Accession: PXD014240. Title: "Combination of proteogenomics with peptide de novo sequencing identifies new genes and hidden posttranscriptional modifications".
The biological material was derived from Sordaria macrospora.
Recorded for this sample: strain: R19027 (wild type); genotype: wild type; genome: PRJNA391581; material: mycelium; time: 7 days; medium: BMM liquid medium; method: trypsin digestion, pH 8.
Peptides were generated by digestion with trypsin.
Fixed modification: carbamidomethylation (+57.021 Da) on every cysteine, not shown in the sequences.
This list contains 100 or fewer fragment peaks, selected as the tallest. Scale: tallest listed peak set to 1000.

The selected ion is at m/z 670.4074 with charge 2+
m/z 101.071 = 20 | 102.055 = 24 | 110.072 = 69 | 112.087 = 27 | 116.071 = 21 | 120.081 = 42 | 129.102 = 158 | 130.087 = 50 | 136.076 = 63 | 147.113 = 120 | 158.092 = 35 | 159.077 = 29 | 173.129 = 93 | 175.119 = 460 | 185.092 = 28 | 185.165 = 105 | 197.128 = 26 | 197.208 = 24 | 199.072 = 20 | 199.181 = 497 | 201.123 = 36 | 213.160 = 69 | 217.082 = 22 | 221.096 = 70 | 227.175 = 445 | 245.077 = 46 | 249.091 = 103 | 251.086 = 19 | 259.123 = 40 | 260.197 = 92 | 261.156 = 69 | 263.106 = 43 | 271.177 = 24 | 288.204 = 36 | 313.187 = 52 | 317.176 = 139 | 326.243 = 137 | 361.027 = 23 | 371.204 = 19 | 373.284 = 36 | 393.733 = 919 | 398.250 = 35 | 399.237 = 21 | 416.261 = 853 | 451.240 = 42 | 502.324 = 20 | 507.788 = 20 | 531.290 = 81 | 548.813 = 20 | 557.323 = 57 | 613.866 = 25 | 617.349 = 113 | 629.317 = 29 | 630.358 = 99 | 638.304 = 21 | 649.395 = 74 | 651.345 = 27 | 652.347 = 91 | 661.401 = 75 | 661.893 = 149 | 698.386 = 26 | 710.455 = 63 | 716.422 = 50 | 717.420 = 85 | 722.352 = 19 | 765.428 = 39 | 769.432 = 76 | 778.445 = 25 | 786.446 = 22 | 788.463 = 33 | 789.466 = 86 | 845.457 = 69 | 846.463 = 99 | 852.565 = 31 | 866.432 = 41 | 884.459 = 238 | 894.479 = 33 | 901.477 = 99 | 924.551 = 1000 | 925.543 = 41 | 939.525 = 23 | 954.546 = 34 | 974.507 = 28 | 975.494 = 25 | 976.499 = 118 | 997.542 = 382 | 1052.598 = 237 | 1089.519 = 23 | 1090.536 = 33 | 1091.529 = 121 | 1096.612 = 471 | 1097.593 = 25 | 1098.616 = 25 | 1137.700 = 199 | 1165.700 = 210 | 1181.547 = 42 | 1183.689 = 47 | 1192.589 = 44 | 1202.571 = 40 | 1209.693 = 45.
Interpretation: LIVLDRVDQLR
Confidence in the match: firm
Modifications: none
Elemental formula: C59H106N18O17
Calculated monoisotopic mass: 1338.7983 Da
Bonds covered: 10 of 10
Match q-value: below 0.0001
Protein's organism: Sordaria macrospora
Order not shown by the fragments: none
Peak assignments:
ion	m/z
b8	924.551
y6(2+)	393.733
y3	416.261
a2	199.181
y9-NH3	1096.612
y1	175.119
b2	227.175
y8-NH3	997.542
y7-NH3	884.459
b9	1052.598
b10	1165.700
a10	1137.700
precursor-NH3(2+)	661.893
b3	326.243
internal IV-CO	185.165
y5	630.358
y7	901.477
y4	531.290
y6-NH3	769.432
precursor-H2O(2+)	661.401
internal IV	213.160
b6	710.455
y9(2+)	557.323
y10-NH3	1209.693
y7(2+)	451.240
y2	288.204
y3-H2O	398.250
y1-NH3	158.092
immonium R-NH3	112.087
y10(2+)	613.866
y2-NH3	271.177
y6	786.446
y3-NH3	399.237
y8(2+)	507.788
y9-NH3(2+)	548.813
immonium Q	101.071
internal DRV	371.204
Further peaks fit a co-eluting peptide: M[Oxidation]TDEEVDELLK [z=2] - y1 147.113, b2 249.091, y2 260.197, y3 373.284, y4 502.324, y5 617.349, y6 716.422, y7 845.457, y8 974.507